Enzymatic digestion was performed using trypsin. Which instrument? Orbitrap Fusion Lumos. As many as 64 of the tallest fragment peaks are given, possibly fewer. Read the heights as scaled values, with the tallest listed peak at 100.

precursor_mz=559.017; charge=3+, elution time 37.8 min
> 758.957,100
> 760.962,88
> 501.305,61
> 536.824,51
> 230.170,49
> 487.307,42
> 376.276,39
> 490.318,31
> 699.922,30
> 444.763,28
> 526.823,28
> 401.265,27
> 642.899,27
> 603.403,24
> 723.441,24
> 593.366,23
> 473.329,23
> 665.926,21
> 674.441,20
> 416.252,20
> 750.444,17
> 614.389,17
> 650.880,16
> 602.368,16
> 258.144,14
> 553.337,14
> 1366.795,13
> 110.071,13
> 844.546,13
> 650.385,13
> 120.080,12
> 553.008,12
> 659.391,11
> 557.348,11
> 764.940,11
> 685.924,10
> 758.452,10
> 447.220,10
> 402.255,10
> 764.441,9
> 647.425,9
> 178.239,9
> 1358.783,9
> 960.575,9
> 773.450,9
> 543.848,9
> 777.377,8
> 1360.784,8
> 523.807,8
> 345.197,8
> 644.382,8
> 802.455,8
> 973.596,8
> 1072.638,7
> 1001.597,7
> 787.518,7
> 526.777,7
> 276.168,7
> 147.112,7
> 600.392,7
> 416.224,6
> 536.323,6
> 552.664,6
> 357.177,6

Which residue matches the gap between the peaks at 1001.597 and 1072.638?
Peak-to-peak difference 71.041; matches alanine (A), residue mass 71.037.

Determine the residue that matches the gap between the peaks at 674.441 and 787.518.
Gap: 113.077 | Match: leucine or isoleucine (L/I) | Residue mass: 113.084

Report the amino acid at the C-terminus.
K, that is, lysine.

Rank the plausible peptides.
[+229.1629]-DK[+229.1629]EGLALNK[+229.1629] [very high]

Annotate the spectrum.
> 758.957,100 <unknown>
> 760.962,88 <unknown>
> 501.305,61 <b5^2>
> 536.824,51 <b6^2>
> 230.170,49 <cleaved tag>
> 487.307,42 <unknown>
> 376.276,39 <y1>
> 490.318,31 <y2>
> 699.922,30 <unknown>
> 444.763,28 <b4^2>
> 526.823,28 <unknown>
> 401.265,27 <unknown>
> 642.899,27 <unknown>
> 603.403,24 <y3>
> 723.441,24 <unknown>
> 593.366,23 <b7^2>
> 473.329,23 <unknown>
> 665.926,21 <y8^2>
> 674.441,20 <y4>
> 416.252,20 <b3^2>
> 750.444,17 <unknown>
> 614.389,17 <unknown>
> 650.880,16 <unknown>
> 602.368,16 <unknown>
> 258.144,14 <unknown>
> 553.337,14 <precursor-NH3^3>
> 1366.795,13 <unknown>
> 110.071,13 <unknown>
> 844.546,13 <y6>
> 650.385,13 <b8^2>
> 120.080,12 <unknown>
> 553.008,12 <precursor-H2O^3>
> 659.391,11 <unknown>
> 557.348,11 <unknown>
> 764.940,11 <unknown>
> 685.924,10 <unknown>
> 758.452,10 <unknown>
> 447.220,10 <unknown>
> 402.255,10 <unknown>
> 764.441,9 <unknown>
> 647.425,9 <unknown>
> 178.239,9 <unknown>
> 1358.783,9 <unknown>
> 960.575,9 <unknown>
> 773.450,9 <unknown>
> 543.848,9 <unknown>
> 777.377,8 <unknown>
> 1360.784,8 <unknown>
> 523.807,8 <unknown>
> 345.197,8 <b1>
> 644.382,8 <unknown>
> 802.455,8 <unknown>
> 973.596,8 <y7>
> 1072.638,7 <b6>
> 1001.597,7 <b5>
> 787.518,7 <y5>
> 526.777,7 <unknown>
> 276.168,7 <unknown>
> 147.112,7 <unknown>
> 600.392,7 <unknown>
> 416.224,6 <unknown>
> 536.323,6 <unknown>
> 552.664,6 <unknown>
> 357.177,6 <unknown>

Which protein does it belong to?
Plasmalemma vesicle associated protein (PLVAP, A0ABI8A7S7), residues 181 to 189.

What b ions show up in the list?
b1, b3, b4, b5, b6, b7 and b8.

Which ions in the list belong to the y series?
y1, y2, y3, y4, y5, y6, y7 and y8.

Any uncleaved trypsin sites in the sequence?
1 in total, after K2.